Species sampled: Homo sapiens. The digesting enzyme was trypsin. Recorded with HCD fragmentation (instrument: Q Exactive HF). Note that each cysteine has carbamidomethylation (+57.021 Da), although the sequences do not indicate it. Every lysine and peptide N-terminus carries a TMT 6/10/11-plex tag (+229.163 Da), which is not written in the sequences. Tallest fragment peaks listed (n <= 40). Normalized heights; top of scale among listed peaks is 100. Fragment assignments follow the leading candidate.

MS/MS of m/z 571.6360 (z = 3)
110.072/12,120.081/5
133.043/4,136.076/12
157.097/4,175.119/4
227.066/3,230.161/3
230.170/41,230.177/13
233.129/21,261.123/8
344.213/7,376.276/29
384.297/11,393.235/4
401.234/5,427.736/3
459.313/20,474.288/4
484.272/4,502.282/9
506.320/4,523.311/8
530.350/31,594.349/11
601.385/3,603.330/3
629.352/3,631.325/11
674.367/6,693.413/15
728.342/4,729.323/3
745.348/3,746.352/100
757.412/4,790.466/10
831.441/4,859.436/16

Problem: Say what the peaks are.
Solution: b(5) (746.35); whole tag (230.17); y(3)-CH4SO (530.35); y(1) (376.28); internal-PY-CO (233.13); y(2)-CH4SO (459.31); b(6) (859.44); y(4)-CH4SO (693.41); imm. Y (136.08); y(3) (594.35); b(4) (631.33); y(5)-CH4SO (790.47); b(3) (502.28); internal-PY (261.12); y(2) (523.31); b(1) (344.21); b(2) (401.23); a(6) (831.44); b(5)-H2O (728.34); y(4) (757.41); a(3) (474.29); y(5)++ (427.74); a(4) (603.33); b(5)-NH3 (729.32)

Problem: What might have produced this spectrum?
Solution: NGTEDLPYAM[Oxidation]K
Probability: 99%
Close rivals: none

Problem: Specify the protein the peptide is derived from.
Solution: Sterol-4-alpha-carboxylate 3-dehydrogenase, decarboxylating (NSDHL, Q15738), residues 157 to 167.

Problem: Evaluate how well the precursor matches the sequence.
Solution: m/z calculated: 571.6358. Resulting error: +0.3 ppm.

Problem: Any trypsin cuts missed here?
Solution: Count: 0.